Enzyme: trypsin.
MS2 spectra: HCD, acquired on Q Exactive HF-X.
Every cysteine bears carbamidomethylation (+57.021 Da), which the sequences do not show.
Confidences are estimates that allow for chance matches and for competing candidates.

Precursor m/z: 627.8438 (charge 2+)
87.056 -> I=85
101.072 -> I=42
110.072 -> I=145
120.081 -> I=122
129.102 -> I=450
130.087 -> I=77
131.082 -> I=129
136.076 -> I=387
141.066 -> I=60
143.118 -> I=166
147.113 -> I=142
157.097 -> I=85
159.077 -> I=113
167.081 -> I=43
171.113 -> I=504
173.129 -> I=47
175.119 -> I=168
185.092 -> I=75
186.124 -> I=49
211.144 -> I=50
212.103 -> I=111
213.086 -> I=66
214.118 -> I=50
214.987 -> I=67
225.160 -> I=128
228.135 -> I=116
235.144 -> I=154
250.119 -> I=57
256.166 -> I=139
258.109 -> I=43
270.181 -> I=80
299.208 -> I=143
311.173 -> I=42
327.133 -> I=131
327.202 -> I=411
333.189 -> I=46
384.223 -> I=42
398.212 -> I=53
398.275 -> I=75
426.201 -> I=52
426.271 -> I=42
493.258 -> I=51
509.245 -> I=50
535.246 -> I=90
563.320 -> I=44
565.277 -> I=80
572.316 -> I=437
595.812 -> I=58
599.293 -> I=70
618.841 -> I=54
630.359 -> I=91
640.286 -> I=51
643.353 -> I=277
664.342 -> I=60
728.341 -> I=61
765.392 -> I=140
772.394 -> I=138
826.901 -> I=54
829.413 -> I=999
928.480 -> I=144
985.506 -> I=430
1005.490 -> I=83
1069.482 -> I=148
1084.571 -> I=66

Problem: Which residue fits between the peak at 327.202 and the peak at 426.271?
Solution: The match is valine (V): gap 99.069, residue mass 99.068.

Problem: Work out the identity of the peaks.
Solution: 829.41 (y9); 171.11 (b2); 129.10 (internal VG-CO); 572.32 (y6); 985.51 (y11); 327.20 (b4); 643.35 (y7); 175.12 (y1); 143.12 (a2); 928.48 (y10); 299.21 (a4); 256.17 (internal VGV); 772.39 (y8); 131.08 (internal AS-CO); 228.14 (internal AVG); 159.08 (internal AS); 157.10 (internal VG); 270.18 (b3); 398.28 (a5); 1084.57 (y12); 141.07 (internal AS-H2O); 618.84 (parent-H2O++); 493.26 (y11++); 214.12 (internal GVG); 333.19 (y3); 258.11 (internal GEA); 311.17 (internal APAA); 426.27 (b5)

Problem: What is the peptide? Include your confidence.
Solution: VAVGVGEAPAAASR
How sure: very strong, 99%
Other contenders: n/a

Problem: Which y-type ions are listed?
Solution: y1, y3, y6, y7, y8, y9, y10, y11 and y12.

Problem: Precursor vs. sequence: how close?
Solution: From the calculated m/z, 627.8437, an error of +0.2 ppm follows.